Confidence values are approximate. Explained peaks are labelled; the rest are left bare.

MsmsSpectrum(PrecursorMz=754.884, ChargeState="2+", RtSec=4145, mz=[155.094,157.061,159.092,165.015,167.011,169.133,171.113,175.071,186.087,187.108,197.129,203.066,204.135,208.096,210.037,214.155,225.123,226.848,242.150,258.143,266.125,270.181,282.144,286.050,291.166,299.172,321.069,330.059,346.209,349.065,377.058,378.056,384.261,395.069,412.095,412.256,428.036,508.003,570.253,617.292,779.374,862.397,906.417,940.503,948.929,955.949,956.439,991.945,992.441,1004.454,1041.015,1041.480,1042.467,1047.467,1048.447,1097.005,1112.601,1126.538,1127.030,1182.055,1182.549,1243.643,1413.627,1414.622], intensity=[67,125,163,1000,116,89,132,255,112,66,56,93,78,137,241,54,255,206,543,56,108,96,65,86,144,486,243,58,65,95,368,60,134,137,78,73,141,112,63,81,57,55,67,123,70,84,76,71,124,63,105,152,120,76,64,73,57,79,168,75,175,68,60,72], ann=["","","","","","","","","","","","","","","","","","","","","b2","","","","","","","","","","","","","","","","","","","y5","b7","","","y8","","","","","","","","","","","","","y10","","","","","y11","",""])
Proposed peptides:
1. HQMTAPLIGYYSK - weak, 50%
2. none of these - weak, 50%

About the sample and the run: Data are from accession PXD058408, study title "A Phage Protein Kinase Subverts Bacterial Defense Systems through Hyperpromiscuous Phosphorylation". The sample is from Escherichia coli. The study asks how the T7 phage kinase (T7K, gene 0.7) counteracts bacterial defences, using phosphoproteomics of E. coli infected with wild-type T7 and kinase mutants, other phages, or carrying defence systems. The design includes uninfected controls, kinase knockout and catalytic-dead T7 mutants, time courses, and three biological replicates per infection state. Digestion protease: trypsin. Acquired with HCD fragmentation.